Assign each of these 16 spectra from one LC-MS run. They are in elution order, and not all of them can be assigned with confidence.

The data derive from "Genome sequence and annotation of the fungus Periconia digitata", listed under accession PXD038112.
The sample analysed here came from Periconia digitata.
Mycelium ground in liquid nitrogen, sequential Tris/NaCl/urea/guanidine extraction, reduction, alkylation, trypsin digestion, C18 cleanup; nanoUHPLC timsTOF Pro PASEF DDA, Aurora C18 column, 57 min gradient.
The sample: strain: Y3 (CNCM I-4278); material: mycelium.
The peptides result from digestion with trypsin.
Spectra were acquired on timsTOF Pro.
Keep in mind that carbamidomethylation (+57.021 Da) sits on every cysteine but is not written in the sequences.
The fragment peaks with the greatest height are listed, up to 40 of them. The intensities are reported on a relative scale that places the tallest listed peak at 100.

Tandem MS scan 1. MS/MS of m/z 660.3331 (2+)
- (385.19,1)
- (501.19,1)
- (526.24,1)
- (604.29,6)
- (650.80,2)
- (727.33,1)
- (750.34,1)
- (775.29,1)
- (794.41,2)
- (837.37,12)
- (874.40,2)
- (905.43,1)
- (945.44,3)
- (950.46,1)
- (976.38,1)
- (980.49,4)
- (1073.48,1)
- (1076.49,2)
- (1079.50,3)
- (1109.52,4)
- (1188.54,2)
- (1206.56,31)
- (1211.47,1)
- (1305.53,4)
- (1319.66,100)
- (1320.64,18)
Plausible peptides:
1. IPEGESSTSIATK, 90%
PTMs: none | Elemental formula: C55H94N14O23 | Matched intensity: 70% | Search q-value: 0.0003
Fragment assignments: p 1319.66 | y12 1206.56 | y10 980.49 | y11 1109.52 | y12-H2O 1188.54 | y8 794.41 | b5 526.24 | y9-H2O 905.43

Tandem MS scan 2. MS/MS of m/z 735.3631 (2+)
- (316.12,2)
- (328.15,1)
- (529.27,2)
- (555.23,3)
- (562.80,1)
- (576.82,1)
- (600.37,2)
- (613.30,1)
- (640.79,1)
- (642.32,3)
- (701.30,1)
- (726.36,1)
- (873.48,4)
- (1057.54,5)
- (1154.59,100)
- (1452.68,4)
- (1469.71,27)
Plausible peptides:
1. WEPPSGTDPDKLK, 90%
PTMs: none | Elemental formula: C66H100N16O22 | Matched intensity: 91% | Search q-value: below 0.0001
Fragment assignments: y11 1154.59 | p 1469.71 | y10 1057.54 | y12²⁺ 642.32 | int. PPSGTD 555.23 | y10²⁺ 529.27 | b2 316.12 | y5 600.37 | p-H2O²⁺ 726.36

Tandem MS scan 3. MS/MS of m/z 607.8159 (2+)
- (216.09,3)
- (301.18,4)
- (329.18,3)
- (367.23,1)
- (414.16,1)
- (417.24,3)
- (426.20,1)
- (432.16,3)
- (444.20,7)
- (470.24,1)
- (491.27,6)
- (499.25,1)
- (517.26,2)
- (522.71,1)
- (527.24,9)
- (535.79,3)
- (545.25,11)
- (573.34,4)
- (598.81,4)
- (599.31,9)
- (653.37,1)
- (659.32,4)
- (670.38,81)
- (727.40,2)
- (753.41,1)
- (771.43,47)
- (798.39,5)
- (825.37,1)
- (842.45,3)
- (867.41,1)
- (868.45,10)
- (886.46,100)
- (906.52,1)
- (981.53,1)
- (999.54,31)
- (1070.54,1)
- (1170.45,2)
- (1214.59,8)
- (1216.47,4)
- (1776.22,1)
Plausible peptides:
1. SGAIDTPGVIER, 99%
PTMs: none | Elemental formula: C51H87N15O19 | Matched intensity: 89% | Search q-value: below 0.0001
Fragment assignments: y8 886.46 | y6 670.38 | y7 771.43 | y9 999.54 | b6 545.25 | y8-H2O 868.45 | b6-H2O 527.24 | p-NH3²⁺ 599.31 | b5 444.20 | y9-H2O²⁺ 491.27 | b9 798.39 | p-H2O²⁺ 598.81 | y5 573.34 | b3 216.09 | y3 417.24 | b4 329.18 | y10²⁺ 535.79 | a6 517.26 | b5-H2O 426.20 | y9-H2O 981.53 | y7-H2O 753.41

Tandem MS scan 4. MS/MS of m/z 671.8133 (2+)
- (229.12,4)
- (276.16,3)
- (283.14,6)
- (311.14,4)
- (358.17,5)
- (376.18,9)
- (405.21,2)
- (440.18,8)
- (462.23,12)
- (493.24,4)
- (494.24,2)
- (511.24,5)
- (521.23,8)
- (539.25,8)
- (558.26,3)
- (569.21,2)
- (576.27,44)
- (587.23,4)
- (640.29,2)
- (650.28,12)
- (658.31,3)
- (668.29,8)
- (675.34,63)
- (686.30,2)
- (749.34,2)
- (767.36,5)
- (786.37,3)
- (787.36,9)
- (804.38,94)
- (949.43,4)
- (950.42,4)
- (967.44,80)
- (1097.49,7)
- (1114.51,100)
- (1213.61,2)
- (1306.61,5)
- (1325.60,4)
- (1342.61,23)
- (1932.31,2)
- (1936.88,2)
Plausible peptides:
1. EVFYEVNGETR, 99%
PTMs: none | Elemental formula: C59H87N15O21 | Matched intensity: 92% | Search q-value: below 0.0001
Fragment assignments: y9 1114.51 | y7 804.38 | y8 967.44 | y6 675.34 | y5 576.27 | p 1342.61 | y4 462.23 | b5-H2O 650.28 | b3 376.18 | b4-H2O 521.23 | int. FYE 440.18 | b5 668.29 | b4 539.25 | y9-NH3 1097.49 | b3-H2O 358.17 | b6 767.36 | y8-H2O 949.43 | int. FY 311.14 | y8-NH3 950.42 | b2 229.12 | y5-H2O 558.26 | y6-NH3 658.31 | y7-H2O 786.37 | y2 276.16 | y3 405.21 | a5 640.29 | b6-H2O 749.34

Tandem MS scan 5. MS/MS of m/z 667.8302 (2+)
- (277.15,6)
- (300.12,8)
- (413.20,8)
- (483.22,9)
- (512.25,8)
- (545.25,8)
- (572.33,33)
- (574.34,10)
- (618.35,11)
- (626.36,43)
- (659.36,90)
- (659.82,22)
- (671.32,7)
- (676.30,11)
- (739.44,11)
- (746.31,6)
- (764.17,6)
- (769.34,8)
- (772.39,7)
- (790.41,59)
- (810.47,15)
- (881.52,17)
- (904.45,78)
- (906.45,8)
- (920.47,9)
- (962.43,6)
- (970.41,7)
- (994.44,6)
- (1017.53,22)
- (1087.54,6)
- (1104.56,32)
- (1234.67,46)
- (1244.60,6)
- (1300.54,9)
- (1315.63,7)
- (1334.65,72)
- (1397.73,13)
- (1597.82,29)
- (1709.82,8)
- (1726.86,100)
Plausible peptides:
1. TESLNMSPGALSK, 99%
PTMs: none | Elemental formula: C55H95N15O21S | Matched intensity: 52% | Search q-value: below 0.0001
Fragment assignments: y7 659.36 | y9 904.45 | p 1334.65 | y8 790.41 | y6 572.33 | y11 1104.56 | y10 1017.53 | b6 676.30 | b3-H2O 300.12 | b4-H2O 413.20 | b5 545.25 | y8-H2O 772.39 | b10-H2O 970.41 | y11-NH3 1087.54 | b7-NH3 746.31

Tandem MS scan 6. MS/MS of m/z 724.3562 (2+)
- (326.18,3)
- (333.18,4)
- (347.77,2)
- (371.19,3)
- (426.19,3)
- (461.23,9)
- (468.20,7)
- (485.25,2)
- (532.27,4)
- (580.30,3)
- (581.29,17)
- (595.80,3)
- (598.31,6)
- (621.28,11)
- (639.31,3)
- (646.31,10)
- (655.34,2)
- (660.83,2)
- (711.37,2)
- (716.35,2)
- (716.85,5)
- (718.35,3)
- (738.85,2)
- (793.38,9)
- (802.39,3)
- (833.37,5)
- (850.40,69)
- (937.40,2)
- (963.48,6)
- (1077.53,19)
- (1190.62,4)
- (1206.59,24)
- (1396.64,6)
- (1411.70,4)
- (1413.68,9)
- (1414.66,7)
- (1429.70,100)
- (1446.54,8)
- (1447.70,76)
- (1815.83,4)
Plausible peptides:
1. QLENLGFNAQGEK, 99%
PTMs: none | Elemental formula: C62H98N18O22 | Matched intensity: 60% | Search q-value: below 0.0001
Fragment assignments: p 1447.70 | y8 850.40 | y11 1206.59 | y10 1077.53 | b5-NH3 581.29 | y6 646.31 | y4 461.23 | y7 793.38 | b4-NH3 468.20 | y9 963.48 | b5 598.31 | y8-NH3 833.37 | y3 333.18 | y5 532.27 | b3 371.19 | b5-H2O 580.30 | b7 802.39 | b6 655.34

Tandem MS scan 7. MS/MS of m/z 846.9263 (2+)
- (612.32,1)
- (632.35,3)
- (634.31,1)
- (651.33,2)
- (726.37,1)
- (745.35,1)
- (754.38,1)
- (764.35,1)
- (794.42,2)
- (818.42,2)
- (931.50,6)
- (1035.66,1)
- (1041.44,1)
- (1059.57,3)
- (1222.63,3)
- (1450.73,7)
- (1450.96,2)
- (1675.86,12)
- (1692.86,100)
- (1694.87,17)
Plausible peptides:
1. LELDYQLGEDIKEK, 90%
PTMs: none | Elemental formula: C75H121N17O27 | Matched intensity: 75% | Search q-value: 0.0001
Fragment assignments: p 1692.86 | y12 1450.73 | y8 931.50 | y9 1059.57 | y5 632.35 | y10 1222.63 | y7 818.42 | b6-NH3 745.35 | b5 634.31

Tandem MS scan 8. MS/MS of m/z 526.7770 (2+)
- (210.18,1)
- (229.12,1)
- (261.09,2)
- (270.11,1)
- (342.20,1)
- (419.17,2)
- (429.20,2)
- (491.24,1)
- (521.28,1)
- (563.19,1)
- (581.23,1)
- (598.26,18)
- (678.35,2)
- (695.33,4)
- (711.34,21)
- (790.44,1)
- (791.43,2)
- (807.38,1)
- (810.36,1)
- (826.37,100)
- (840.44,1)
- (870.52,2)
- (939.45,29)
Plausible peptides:
1. ILDIYMER, 99%
PTMs: none | Elemental formula: C47H77N11O14S | Matched intensity: 88% | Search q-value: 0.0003
Fragment assignments: y6 826.37 | y7 939.45 | y5 711.34 | y4 598.26 | int. ME 261.09 | y4-NH3 581.23 | int. LD 229.12 | b3 342.20

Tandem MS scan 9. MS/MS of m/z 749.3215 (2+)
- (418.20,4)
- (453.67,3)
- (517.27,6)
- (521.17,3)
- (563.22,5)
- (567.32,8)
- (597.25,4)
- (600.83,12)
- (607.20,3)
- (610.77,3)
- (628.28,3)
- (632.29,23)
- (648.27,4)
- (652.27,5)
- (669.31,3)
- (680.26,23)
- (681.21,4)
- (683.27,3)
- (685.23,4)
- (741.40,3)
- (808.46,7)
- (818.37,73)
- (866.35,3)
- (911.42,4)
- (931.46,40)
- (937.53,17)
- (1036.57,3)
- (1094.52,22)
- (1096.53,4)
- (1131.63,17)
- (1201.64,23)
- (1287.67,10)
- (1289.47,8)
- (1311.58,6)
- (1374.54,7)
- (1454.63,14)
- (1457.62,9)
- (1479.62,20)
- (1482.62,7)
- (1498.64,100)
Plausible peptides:
1. GEGCYLWDVENR, 99%
PTMs: only the fixed ones | Elemental formula: C64H92N18O22S | Matched intensity: 39% | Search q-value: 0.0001
Fragment assignments: y6 818.37 | y7 931.46 | b6 680.26 | y5 632.29 | y8 1094.52 | y10 1311.58 | y4 517.27 | a6 652.27 | y3 418.20 | b7 866.35

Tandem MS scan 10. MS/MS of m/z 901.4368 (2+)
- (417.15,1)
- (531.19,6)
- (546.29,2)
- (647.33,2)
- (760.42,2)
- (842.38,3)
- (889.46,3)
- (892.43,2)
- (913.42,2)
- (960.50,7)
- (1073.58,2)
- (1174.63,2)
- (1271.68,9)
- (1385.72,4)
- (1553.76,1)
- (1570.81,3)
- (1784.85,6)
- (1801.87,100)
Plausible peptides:
1. ACGQNPTLAEITELER, 99%
PTMs: only the fixed ones | Elemental formula: C74H124N22O28S | Matched intensity: 96% | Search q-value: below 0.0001
Fragment assignments: p 1801.87 | y11 1271.68 | y8 960.50 | b5 531.19 | y12 1385.72 | b8 842.38 | y14 1570.81 | y7 889.46 | y5 647.33 | y6 760.42 | p-H2O²⁺ 892.43 | y9 1073.58 | b9 913.42 | y10 1174.63 | y4 546.29 | y14-NH3 1553.76 | b4 417.15

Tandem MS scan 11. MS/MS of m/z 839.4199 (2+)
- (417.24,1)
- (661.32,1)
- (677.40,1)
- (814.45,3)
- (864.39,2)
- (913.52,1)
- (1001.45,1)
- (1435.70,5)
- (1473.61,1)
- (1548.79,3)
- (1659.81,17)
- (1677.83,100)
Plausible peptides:
1. ELNTCFVHFINVGK, 90%
PTMs: only the fixed ones | Elemental formula: C76H116N20O21S | Matched intensity: 86% | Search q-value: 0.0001
Fragment assignments: p 1677.83 | y12 1435.70 | y13 1548.79 | y7 814.45 | b7 864.39 | y8 913.52 | b8 1001.45 | y4 417.24 | y6 677.40

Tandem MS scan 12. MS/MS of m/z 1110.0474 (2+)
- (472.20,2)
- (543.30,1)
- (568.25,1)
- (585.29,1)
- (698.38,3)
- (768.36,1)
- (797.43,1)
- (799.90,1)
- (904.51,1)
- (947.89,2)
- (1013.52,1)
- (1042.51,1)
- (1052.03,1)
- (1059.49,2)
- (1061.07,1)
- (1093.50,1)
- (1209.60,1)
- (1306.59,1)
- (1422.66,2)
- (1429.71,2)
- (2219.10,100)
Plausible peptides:
1. IEDNILVTDSGYENLTPTPK, 90%
PTMs: none | Elemental formula: C97H155N23O36 | Matched intensity: 87% | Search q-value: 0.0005
Fragment assignments: p 2219.10 | b6 698.38 | b4 472.20 | y13 1422.66 | b9 1013.52 | b5-NH3 568.25 | b5 585.29 | b7 797.43 | y5 543.30

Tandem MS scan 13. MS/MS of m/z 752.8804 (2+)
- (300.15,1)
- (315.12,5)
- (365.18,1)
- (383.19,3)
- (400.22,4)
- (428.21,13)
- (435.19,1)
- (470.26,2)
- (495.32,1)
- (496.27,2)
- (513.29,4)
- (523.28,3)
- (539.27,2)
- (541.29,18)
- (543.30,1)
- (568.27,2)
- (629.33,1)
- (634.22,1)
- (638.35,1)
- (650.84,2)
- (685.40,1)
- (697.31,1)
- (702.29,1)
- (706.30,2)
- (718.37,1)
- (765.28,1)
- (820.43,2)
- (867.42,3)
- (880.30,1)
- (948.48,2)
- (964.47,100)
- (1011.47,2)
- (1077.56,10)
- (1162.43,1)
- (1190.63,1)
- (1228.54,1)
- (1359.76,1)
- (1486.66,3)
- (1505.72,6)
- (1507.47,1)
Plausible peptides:
1. ADQLLPGLEEYTR, 99%
PTMs: none | Elemental formula: C66H105N17O23 | Matched intensity: 78% | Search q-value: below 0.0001
Fragment assignments: y8 964.47 | b5 541.29 | b4 428.21 | y9 1077.56 | b3 315.12 | b5-H2O 523.28 | y7 867.42 | int. DQLL 470.26 | y11-H2O²⁺ 650.84 | y9²⁺ 539.27 | y4 568.27 | int. GLE 300.15 | b6 638.35 | y10 1190.63 | y5 697.31

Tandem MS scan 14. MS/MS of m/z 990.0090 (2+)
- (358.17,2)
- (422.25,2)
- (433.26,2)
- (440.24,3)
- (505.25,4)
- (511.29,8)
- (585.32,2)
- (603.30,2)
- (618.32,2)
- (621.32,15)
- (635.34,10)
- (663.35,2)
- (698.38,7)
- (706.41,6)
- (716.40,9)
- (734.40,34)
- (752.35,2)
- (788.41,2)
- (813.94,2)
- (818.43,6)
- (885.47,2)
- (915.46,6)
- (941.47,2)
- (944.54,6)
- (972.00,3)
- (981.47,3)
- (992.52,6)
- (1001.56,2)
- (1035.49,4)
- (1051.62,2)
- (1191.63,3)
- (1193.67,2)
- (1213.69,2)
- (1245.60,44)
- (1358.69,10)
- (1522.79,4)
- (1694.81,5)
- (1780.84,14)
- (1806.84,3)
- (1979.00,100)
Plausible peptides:
1. VVSTAYLPLGWESASSPSK, 60%
Fragment assignments: p 1979.00 | y12 1245.60 | b7 734.40 | b6 621.32 | y13 1358.69 | b7-H2O 716.40 | b9 944.54 | a7 706.41 | b6-H2O 603.30 | b10 1001.56

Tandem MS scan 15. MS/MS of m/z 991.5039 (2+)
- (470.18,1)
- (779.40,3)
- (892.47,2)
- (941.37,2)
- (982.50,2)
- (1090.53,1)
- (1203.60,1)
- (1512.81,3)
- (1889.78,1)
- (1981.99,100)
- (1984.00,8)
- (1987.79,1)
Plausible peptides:
1. APDGEPLVIVNSVCPGMVK, 60%
Fragment assignments: p 1981.99 | b8 779.40 | y14 1512.81 | b9 892.47 | p-H2O²⁺ 982.50 | y10 1090.53 | y11 1203.60 | b5 470.18

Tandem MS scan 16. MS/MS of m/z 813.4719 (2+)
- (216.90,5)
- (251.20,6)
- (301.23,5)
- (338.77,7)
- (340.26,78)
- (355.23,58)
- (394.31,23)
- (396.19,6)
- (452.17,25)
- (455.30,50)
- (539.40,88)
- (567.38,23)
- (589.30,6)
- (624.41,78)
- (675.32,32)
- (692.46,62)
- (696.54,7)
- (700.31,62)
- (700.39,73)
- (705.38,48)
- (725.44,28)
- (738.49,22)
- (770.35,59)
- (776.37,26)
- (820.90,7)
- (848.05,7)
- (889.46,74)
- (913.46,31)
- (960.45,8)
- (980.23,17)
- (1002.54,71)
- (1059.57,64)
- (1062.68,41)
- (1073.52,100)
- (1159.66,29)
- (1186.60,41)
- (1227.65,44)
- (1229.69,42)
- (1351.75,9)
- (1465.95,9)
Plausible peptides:
1. LLIGAVGLITEAEQAK, 90%
PTMs: none | Elemental formula: C73H128N18O23 | Matched intensity: 42% | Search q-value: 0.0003
Fragment assignments: b3 340.26 | b7 624.41 | y8 889.46 | y14²⁺ 700.39 | y9 1002.54 | y10 1059.57 | int. LIGA 355.23 | y12 1229.69 | y6 675.32 | y7 776.37 | b6 567.38